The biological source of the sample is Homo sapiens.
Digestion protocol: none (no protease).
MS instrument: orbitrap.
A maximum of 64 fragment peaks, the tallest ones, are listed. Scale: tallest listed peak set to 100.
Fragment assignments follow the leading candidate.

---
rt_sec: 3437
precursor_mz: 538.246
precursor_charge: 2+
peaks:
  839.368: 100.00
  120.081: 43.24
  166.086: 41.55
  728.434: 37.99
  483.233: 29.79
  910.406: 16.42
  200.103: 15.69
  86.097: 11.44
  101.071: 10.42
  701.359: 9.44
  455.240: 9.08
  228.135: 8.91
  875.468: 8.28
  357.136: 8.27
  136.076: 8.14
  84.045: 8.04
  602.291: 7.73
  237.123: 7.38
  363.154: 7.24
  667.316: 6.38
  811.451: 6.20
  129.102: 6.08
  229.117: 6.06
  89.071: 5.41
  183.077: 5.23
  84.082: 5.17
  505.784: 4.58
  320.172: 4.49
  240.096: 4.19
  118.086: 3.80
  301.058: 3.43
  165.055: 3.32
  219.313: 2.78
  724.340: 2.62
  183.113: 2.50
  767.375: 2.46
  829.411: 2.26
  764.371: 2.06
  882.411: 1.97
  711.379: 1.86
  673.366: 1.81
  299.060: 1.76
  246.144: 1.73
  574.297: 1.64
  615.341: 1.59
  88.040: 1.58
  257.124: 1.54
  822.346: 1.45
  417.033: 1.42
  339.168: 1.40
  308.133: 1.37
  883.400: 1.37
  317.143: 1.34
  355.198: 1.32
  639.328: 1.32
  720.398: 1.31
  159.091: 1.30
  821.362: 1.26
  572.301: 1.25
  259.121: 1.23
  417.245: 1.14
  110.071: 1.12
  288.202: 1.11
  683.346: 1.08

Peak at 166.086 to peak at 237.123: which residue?
A residue mass of 71.037, that of alanine (A), matches the observed gap of 71.037.

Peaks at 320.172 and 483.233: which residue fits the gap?
A gap of 163.061 fits tyrosine (Y), residue mass 163.063.

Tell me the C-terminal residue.
F (phenylalanine).

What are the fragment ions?
y(1) +F: 166.086
y(2) +A: 237.123
b(2) +RY: 320.172
b(3) +Y: 483.233
b(5) +PS: 667.316
b(6) +G: 724.340
b(7) +D: 839.368
b(8) +A: 910.406
b(7)-H2O: 821.362
b(7)-NH3: 822.346
a(3): 455.240
a(5): 639.328
a(8): 882.411
imm(D): 88.040
imm(F): 120.081
imm(Y): 136.076

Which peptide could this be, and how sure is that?
RYYPSGDAF (0.99)

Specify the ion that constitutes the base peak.
The peak at m/z 839.368 is assigned to b(7), which represents the first 7 residues (RYYPSGD), charge 1+.

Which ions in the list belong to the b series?
b2, b3, b5, b6, b7 and b8.

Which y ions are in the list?
y1 and y2.